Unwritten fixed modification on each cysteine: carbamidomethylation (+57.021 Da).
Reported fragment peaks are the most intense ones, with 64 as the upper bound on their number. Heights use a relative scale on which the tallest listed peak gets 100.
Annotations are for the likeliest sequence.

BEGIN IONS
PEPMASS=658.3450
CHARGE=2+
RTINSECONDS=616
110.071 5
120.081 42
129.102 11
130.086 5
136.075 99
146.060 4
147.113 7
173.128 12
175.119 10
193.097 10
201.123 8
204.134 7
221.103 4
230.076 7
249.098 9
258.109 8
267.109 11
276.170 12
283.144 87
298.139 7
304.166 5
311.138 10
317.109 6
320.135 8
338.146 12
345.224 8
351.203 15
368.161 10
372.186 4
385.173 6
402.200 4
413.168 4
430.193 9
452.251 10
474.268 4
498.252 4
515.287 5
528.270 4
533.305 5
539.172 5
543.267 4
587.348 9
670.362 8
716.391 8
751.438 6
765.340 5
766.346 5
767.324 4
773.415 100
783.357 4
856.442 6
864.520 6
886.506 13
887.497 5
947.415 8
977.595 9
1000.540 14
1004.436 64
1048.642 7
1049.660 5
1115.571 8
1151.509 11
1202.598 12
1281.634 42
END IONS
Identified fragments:
* 175.12 = y1 +R
* 345.22 = y3 +AV
* 474.27 = y4 +E
* 587.35 = y5 +L
* 716.39 = y6 +E
* 773.42 = y7 +G
* 886.51 = y8 +I
* 1000.54 = y9 +N
* 1115.57 = y10 +D
* 1202.60 = y11 +S
* 201.12 = b2 +LS
* 430.19 = b4 +DN
* 298.14 = b3-H2O
* 413.17 = b4-NH3
* 173.13 = a2
* 402.20 = a4
* 317.11 = internal SDN
Assignment: LSDNIGELEAVR
Assignment confidence: 0.99
Theoretical neutral mass: 1314.6779 Da
Precursor mass error: -1.9 ppm
Bonds covered: 10 of 11
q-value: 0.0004
Observed mass: 1314.675 Da
Order not shown by the fragments: A10-V11

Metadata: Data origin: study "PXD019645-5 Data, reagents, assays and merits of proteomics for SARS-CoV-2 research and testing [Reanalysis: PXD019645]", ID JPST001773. Proteins were cut into peptides with trypsin. The data come from Orbitrap Fusion Lumos.